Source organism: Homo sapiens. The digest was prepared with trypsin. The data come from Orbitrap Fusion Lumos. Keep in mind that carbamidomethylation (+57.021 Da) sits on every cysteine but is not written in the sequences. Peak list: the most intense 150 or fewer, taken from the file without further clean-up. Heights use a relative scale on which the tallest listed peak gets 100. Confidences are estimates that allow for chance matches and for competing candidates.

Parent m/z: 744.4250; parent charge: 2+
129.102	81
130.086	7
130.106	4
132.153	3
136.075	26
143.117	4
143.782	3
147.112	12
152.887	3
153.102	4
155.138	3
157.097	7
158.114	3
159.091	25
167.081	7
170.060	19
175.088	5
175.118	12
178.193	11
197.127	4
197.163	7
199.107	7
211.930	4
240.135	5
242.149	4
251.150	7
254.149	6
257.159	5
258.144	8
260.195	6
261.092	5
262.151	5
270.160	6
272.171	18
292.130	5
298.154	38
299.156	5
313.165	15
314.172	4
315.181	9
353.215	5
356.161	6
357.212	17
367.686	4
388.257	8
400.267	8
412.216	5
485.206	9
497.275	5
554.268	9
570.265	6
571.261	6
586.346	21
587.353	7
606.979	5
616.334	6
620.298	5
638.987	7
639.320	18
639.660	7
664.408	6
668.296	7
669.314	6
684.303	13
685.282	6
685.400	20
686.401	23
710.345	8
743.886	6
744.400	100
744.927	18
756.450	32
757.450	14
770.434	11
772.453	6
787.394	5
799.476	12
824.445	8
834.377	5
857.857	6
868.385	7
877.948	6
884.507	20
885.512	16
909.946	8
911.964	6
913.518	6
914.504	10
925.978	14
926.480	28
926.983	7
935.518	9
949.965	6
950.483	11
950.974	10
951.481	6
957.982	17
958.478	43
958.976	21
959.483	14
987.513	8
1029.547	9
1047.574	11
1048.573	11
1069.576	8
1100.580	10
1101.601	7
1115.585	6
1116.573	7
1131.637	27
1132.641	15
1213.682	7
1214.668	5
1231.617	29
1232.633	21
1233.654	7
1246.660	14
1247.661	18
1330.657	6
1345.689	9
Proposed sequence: KIDPVGVDYILQK [0.99]
Molecular formula: C69H114N16O20 | Theoretical neutral mass: 1486.8395 Da | Mass error: -2.7 ppm | Matched intensity: 20% | Cleavages seen: 8 of 12 | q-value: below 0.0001 | Protein match: Bridge-like lipid transfer protein family member 1 (BLTP1, Q2LD37) | Position in protein: 4942-4954 | Stretches of unproven order: K1-I2, P4-V5, G6-D8
Fragment assignments: y1-H2O at 129.10, y10 at 1131.64, immonium Y at 136.08, y11 isotope at 1247.66, b3 at 357.21, y10 isotope at 1132.64, y11 at 1246.66, y1 at 147.11, y8 at 935.52, y2-NH3 at 258.14, b9 at 987.51, y3 at 388.26, b8 at 824.45, b11 at 1213.68, y1-NH3 at 130.09, y5 at 664.41, y2-H2O at 257.16, y1-H2O isotope at 130.11